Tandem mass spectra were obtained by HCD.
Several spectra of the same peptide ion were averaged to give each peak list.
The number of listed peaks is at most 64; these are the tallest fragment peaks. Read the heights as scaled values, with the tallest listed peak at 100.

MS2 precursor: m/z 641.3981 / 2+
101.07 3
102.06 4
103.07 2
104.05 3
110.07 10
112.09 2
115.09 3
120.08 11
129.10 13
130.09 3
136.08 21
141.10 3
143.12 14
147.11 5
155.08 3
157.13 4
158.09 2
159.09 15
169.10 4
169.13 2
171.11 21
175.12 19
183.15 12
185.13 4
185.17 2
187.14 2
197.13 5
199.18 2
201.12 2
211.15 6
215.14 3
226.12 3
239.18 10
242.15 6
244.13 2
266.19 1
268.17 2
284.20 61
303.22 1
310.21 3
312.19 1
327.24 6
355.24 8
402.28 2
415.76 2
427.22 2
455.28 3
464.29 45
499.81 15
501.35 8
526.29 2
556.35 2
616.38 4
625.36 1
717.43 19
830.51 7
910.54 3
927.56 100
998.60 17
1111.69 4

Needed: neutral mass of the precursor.
It is 1280.782 Da, since (m/z − 1.00728) × 2 gives that value.

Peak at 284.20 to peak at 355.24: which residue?
The gap is 71.04, which matches alanine (A), residue mass 71.04.

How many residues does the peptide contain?
Residues: 12.

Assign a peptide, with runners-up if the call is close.
GLLAPITDVVKR
Match confidence: firm, 99%

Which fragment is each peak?
y1+ (175.12) | y2+ (303.22) | y3+ (402.28) | y4+ (501.35) | y5+ (616.38) | y6+ (717.43) | y7+ (830.51) | y7++ (415.76) | y8+ (927.56) | y8++ (464.29) | y9+ (998.60) | y9++ (499.81) | y10+ (1111.69) | y10++ (556.35) | b2+ (171.11) | b3+ (284.20) | b4+ (355.24) | y1-NH3+ (158.09) | y8-NH3+ (910.54) | y8-H2O++ (455.28) | b3-H2O+ (266.19) | a2+ (143.12) | a4+ (327.24) | internal AP-CO (141.10) | internal LA-CO (157.13) | internal AP (169.10) | internal PI-CO (183.15) | internal LA (185.13) | internal IT-CO (187.14) | internal IT-H2O (197.13) | internal PI (211.15) | internal IT (215.14) | internal PIT (312.19) | internal PITD (427.22) | internal PITDV (526.29) | internal PITDVV (625.36) | imm(R-NH3) (112.09)

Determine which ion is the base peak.
m/z 927.56 = y8+; the last 8 residues (PITDVVKR), charge 1+.

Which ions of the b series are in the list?
b2, b3 and b4.